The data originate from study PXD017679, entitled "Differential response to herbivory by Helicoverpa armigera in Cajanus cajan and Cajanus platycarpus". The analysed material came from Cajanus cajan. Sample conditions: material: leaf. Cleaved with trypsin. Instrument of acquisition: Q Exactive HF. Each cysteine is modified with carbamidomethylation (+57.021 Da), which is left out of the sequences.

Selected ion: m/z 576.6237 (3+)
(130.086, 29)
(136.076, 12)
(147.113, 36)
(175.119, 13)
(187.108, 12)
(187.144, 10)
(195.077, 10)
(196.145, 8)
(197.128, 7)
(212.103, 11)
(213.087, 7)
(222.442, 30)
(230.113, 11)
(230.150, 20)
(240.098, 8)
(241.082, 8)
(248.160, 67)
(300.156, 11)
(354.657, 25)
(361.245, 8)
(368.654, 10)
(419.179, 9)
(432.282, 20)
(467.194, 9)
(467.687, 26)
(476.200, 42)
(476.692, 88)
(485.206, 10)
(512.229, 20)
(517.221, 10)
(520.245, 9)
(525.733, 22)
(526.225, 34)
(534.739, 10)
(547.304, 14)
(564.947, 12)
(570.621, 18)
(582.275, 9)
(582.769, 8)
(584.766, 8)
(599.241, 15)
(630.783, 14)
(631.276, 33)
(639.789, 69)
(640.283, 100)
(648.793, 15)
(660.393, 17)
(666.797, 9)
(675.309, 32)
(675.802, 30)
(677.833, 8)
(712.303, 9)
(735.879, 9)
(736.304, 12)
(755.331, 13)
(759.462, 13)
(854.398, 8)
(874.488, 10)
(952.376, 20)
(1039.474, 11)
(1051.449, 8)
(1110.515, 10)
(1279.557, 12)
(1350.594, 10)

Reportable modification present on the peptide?
No, there is none to report.

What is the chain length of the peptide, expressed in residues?
Its length is 15 residues.

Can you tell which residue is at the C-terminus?
Lysine, K.

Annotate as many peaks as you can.
147.113 -> y1+, 248.160 -> y2+, 361.245 -> y3+, 432.282 -> y4+, 547.304 -> y5+, 660.393 -> y6+, 759.462 -> y7+, 874.488 -> y8+, 735.879 -> y13++, 485.206 -> b8++, 534.739 -> b9++, 648.793 -> b11++, 130.086 -> y1-NH3+, 230.150 -> y2-H2O+, 240.098 -> b2-H2O+, 241.082 -> b2-NH3+, 599.241 -> b5-NH3+, 736.304 -> b6-NH3+, 368.654 -> b6-NH3++, 419.179 -> b7-NH3++, 952.376 -> b8-NH3+, 476.200 -> b8-H2O++, 476.692 -> b8-NH3++, 1051.449 -> b9-NH3+, 525.733 -> b9-H2O++, 526.225 -> b9-NH3++, 582.275 -> b10-H2O++, 582.769 -> b10-NH3++, 1279.557 -> b11-NH3+, 639.789 -> b11-H2O++, 640.283 -> b11-NH3++, 1350.594 -> b12-NH3+, 675.309 -> b12-H2O++, 675.802 -> b12-NH3++, 230.113 -> a2+, 570.621 -> precursor-H2O+++, 300.156 -> int(LDA)

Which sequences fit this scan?
QESDRHTDVLDAITK
Match confidence: 0.99

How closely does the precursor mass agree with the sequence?
Computed m/z 576.6235, giving +0.4 ppm error.

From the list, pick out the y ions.
y1, y2, y3, y4, y5, y6, y7, y8 and y13.